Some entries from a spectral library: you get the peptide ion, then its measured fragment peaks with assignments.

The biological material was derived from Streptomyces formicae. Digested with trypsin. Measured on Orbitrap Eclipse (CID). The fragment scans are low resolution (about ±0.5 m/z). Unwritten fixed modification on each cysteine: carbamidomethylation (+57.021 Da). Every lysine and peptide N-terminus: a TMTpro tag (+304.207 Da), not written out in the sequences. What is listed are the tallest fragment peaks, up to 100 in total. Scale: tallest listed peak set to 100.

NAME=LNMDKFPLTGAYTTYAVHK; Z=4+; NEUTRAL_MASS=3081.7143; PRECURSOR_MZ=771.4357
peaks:
294.7=18 [y2²⁺]
344.1=5
380.3=7
388.3=8
400.1=14
451.3=46 [y1]
452.3=7 [y1 M+1]
461.3=5
570.0=16
570.6=7
587.4=7
588.4=100 [y2]
589.3=22 [y2 M+1]
599.5=6
600.1=13
605.9=10 [b5²⁺]
606.3=8
653.8=6
665.3=5
670.7=5
676.4=6
677.3=5
679.4=75 [y9²⁺ or b6²⁺]
680.0=31
680.4=5
681.0=10
687.5=29 [y3]
688.3=11
709.6=17
715.4=13
715.7=15
758.4=16 [y4 or y11²⁺]
758.8=8
759.6=6
760.3=7 [b4-H2O]
760.6=5
762.8=11
763.2=7
778.4=20 [b4]
784.6=15 [b8²⁺]
785.5=7
799.6=6
811.9=5
834.9=12 [b9²⁺]
835.5=10
854.7=5
863.4=23 [y13²⁺ or b10²⁺]
864.1=22
864.6=9
868.9=7
878.1=8
878.5=21 [b18³⁺]
879.0=11
884.3=13
884.8=7
889.6=5
894.7=8
895.2=50
898.9=38 [b11²⁺]
899.5=29
899.9=10
921.4=17 [y5]
922.4=6 [y5 M+1]
928.5=10
951.1=7
951.6=5
952.6=18
968.8=5
970.8=9
971.3=7
974.5=7
974.8=10
975.2=27
975.6=24
975.9=45
976.4=59
976.8=37
977.2=51
980.5=17
980.9=22 [b12²⁺]
981.4=8
1021.9=6
1022.5=13 [y6]
1031.6=8
1032.0=7
1072.6=20
1073.1=22
1073.5=10
1081.7=7 [b14²⁺]
1082.1=16
1154.5=6
1163.1=5 [b15²⁺]
1163.6=5
1190.6=5
1198.6=21
1199.1=35 [b16²⁺]
1199.6=14
1200.0=5
1248.5=45 [b17²⁺]
1249.1=19
Certainty: 99%

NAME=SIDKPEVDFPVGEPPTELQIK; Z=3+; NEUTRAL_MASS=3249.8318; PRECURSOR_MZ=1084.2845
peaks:
451.3=13 [y1]
526.8=4 [b4²⁺]
564.4=8 [y2]
615.3=34 [y8²⁺]
615.9=35
620.4=13 [b3]
621.3=4 [b3 M+1]
639.9=5 [b6²⁺]
640.3=3
689.4=7 [b7²⁺]
689.9=3
692.5=8 [y3]
746.5=4
747.0=43 [b8²⁺]
747.4=30
747.9=7
779.4=4
805.5=9 [y4]
806.4=10 [y12²⁺]
806.9=8
807.3=5
820.4=25
820.9=25 [b9²⁺]
821.3=3
821.6=5
868.9=4 [b10²⁺]
869.4=4
879.9=3 [y13²⁺]
880.4=3
918.5=14
919.0=22 [b11²⁺]
919.4=7
934.6=4 [y5]
947.0=6 [b12²⁺]
947.5=8
948.0=3
997.5=3
998.0=6
1003.0=5
1011.0=2
1011.5=60
1012.0=100 [b13²⁺]
1012.5=42
1013.4=2
1052.6=9 [b4]
1053.6=5 [b4 M+1]
1059.8=2
1060.6=6
1132.7=6
1133.7=5
1212.6=2
1223.6=3 [b17²⁺]
1224.1=6
1224.6=3
1229.7=85 [y8]
1230.7=73 [y8 M+1]
1231.7=16
1280.7=3
1281.2=2
1316.2=4
1316.7=19 [y18²⁺]
1317.2=10
1335.6=3
1344.6=8
1345.1=3
1358.7=3 [y9]
1374.1=2
1377.8=3 [b7]
1378.8=3 [b7 M+1]
1401.2=9 [b20²⁺]
1401.7=5
1402.6=4
1403.7=4
1415.8=13 [y10]
1416.7=15 [y10 M+1]
1417.8=5
1492.7=8 [b8]
1493.8=6 [b8 M+1]
1511.7=3
1514.8=2 [y11]
1545.7=5
1546.3=11
1546.8=8
1547.3=3
1547.8=15
1548.3=9
1548.8=10
1549.3=12
1549.8=4
1611.9=12 [y12]
1612.9=20
1613.8=6
1639.8=12 [b9]
1640.8=11 [b9 M+1]
1641.8=2
1758.9=11 [y13]
1759.9=17
1760.9=4
1836.0=3 [b11]
1836.9=4
Certainty: 99%

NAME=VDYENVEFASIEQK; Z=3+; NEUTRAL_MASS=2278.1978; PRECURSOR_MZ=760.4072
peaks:
281.1=3
288.1=4
305.3=3
322.2=4
341.2=6
354.8=3 [y3²⁺]
401.3=3
404.3=3 [b1]
418.3=3
450.4=3
451.3=41 [y1]
452.3=4 [y1 M+1]
489.3=5
508.3=3
512.8=11 [b6²⁺]
513.3=3
542.3=9
548.4=11
552.4=4
561.4=4 [y2-H2O]
562.4=9 [y2-NH3]
577.3=26 [b7²⁺]
577.8=7
579.4=41 [y2]
580.3=3 [y2 M+1]
614.5=8
630.8=7
634.4=9
650.9=32 [b8²⁺]
651.4=11
657.3=11
659.3=6
669.4=6
675.4=5
677.8=6
681.5=5
686.0=5
686.3=30 [b9²⁺]
686.8=32
687.5=6
689.5=5
690.3=6
690.8=6
691.3=5
699.9=6
705.4=11
707.7=39
708.3=100 [y3]
709.4=12 [y3 M+1]
720.2=9
720.9=46 [b10-H2O²⁺]
725.2=35
725.8=16
728.4=16
729.3=14
729.8=21 [b10²⁺]
730.5=14
734.0=33
734.5=16
739.1=10
742.5=32
743.3=11
777.4=49 [b11-H2O²⁺]
778.0=18
786.4=9 [b11²⁺]
802.5=7
815.4=23
816.4=4
821.5=8 [y4]
833.4=4
841.4=7
845.5=3
850.9=8 [b12²⁺]
851.4=13
857.9=6
865.9=8
866.5=3
886.5=24
906.1=5
908.6=15 [y5]
915.4=3
925.4=8 [b5]
944.1=4
978.5=3
979.5=3
1012.5=3
1024.5=12 [b6]
1061.0=4
1102.7=4
1139.5=3
1153.5=20 [b7]
1154.4=5 [b7 M+1]
1161.6=19
1198.6=3
1260.6=7
1300.6=6 [b8]
1364.8=3
1371.7=11 [b9]
1440.7=9 [b10-H2O]
1441.7=3
Certainty: 99%

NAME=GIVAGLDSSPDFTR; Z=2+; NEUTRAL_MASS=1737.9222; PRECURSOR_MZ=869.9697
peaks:
342.1=6
362.2=10 [b1]
370.1=5
398.1=8
399.2=4
423.3=25 [y3]
447.4=8 [a2]
472.2=5
475.2=24 [b2]
475.7=4
529.2=15
550.8=3
553.3=3
574.3=32 [b3]
574.9=3
618.4=7
635.3=11 [y5]
645.4=24 [b4]
666.3=4
702.5=4 [b5]
711.2=7
712.1=3
720.6=4
722.4=4 [y6]
739.3=23
742.3=4
757.2=3
758.3=3
776.3=5
778.4=5
779.2=3
797.0=5
798.7=4
799.4=3
801.3=10
809.4=100 [y7]
810.4=14 [y7 M+1]
815.4=16 [b6]
820.7=10
821.1=5
828.9=11
829.4=15
829.8=12
834.7=16
835.1=15
837.5=5
841.1=5
845.5=5
848.9=7
851.9=16
852.4=11
855.0=8
855.4=5
860.8=11 [precursor-H2O²⁺]
924.4=11 [y8]
930.5=75 [b7]
931.6=7 [b7 M+1]
935.4=3
964.7=4
984.0=3
1009.5=3
1030.9=7
1031.5=10
1036.3=3
1037.6=5
1042.5=3
1075.5=3
1076.5=3
1086.6=5 [b9-H2O]
1088.0=4
1094.5=31 [y10]
1095.4=5 [y10 M+1]
1104.5=20 [b9]
1165.5=52 [y11]
1166.4=5 [y11 M+1]
1189.5=3
1200.9=5
1201.7=4
1224.6=4
1225.1=4
1227.2=4
1264.5=33 [y12]
1265.8=3
1316.6=45 [b11]
1377.6=12 [y13]
1434.7=8
1463.7=4 [b12]
1506.8=4
1509.7=10
1563.6=3
1564.8=8 [b13]
1577.7=13
1578.7=24
1579.7=14
1580.7=8
1581.8=30
1582.8=31
1583.7=39
1584.7=17
1585.7=6
Certainty: 99%